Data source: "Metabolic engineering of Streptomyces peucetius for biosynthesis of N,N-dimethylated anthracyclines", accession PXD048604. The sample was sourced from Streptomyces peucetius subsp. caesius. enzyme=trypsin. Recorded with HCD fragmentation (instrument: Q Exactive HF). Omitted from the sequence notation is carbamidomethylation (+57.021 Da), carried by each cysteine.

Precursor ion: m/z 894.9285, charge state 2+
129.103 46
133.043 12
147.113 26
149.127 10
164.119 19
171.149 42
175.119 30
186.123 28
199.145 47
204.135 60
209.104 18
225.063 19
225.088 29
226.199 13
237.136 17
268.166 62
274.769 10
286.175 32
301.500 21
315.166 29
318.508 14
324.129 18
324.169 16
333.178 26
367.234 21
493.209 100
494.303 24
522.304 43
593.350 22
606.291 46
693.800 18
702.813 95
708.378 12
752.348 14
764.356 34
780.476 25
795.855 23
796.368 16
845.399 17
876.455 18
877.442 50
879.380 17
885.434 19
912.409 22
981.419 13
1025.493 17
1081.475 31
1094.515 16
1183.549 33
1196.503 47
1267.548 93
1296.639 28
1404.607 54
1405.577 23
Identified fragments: y1-H2O+ (129.103), imm C(cam) (133.043), y1+ (147.113), a2+ (171.149), y2-H2O+ (186.123), b2+ (199.145), y2+ (204.135), HA internal (209.104), VH internal (237.136), b3-H2O+ (268.166), b3+ (286.175), y3-H2O+ (315.166), HAD internal (324.129), SVH internal (324.169), y3+ (333.178), b4-H2O+ (367.234), y4+ (493.209), b5+ (522.304), b6+ (593.350), y5+ (606.291), y13-H2O++ (693.800), y13++ (702.813), b7+ (708.378), y14++ (752.348), y7+ (764.356), y15++ (795.855), y16++ (845.399), y8+ (879.380), b10+ (1025.493), y10+ (1081.475), b11-H2O+ (1094.515), b12+ (1183.549), y11+ (1196.503), y12+ (1267.548), b13+ (1296.639), y13+ (1404.607)
Likeliest peptide: VVSVHADTTDSAICEGK, probability 99%
Modified residues: only the fixed ones; Chemical formula: C73H121N21O29S; Calculated mass: 1787.8360 Da; Precursor error: +3.6 ppm; Intensity explained: 77%; Backbone bonds with an ion: 14 of 16; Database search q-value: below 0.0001; Order not shown by the fragments: S11-A12